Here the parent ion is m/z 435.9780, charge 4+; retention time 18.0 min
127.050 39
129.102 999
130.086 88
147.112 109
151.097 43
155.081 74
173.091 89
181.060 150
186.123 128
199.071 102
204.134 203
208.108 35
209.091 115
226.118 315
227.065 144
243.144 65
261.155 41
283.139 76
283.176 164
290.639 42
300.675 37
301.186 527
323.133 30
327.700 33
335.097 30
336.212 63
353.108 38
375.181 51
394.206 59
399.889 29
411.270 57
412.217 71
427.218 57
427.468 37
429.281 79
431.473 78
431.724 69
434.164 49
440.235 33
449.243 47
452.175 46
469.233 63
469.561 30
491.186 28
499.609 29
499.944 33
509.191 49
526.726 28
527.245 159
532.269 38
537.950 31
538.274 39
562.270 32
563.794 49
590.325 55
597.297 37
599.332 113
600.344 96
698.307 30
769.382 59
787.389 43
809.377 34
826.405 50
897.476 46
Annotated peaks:
129.10 → y1-H2O
130.09 → y1-NH3
147.11 → y1
151.10 → y3++
186.12 → y2-H2O
204.13 → y2
227.07 → b2-H2O
283.18 → y3-H2O
300.68 → y6++
301.19 → y3
411.27 → y4-H2O
412.22 → int PGKE
429.28 → y4
431.47 → parent-H2O++++
431.72 → parent-NH3++++
440.24 → b8-H2O++
449.24 → b8++
499.61 → y14+++
499.94 → y14+++ M+1
527.25 → int PGKED
532.27 → b15+++
537.95 → y15+++
562.27 → b10-H2O++
563.79 → y11++
597.30 → b5-H2O
600.34 → y6
769.38 → b7
826.41 → y8-H2O
897.48 → b8
Ranked matches:
1) EDNKKPGKEDGNKPGK: 0.95
Mods: none | Chemical formula: C72H121N23O27 | Protein's organism: Staphylococcus aureus | Residues whose order the peaks leave open: N3-K5, P6-G7, E9-D10, G11-N12

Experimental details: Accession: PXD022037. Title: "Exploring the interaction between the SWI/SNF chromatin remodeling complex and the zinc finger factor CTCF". Sample: Homo sapiens. Experimental condition: strain: WiT49; material: cell lysate immunoprecipitate; genotype: CTCF overexpression; treatment: anti-CTCF immunoprecipitation; lysate pretreatment: none. Enzyme: trypsin. Spectra were recorded on Q Exactive HF using HCD fragmentation.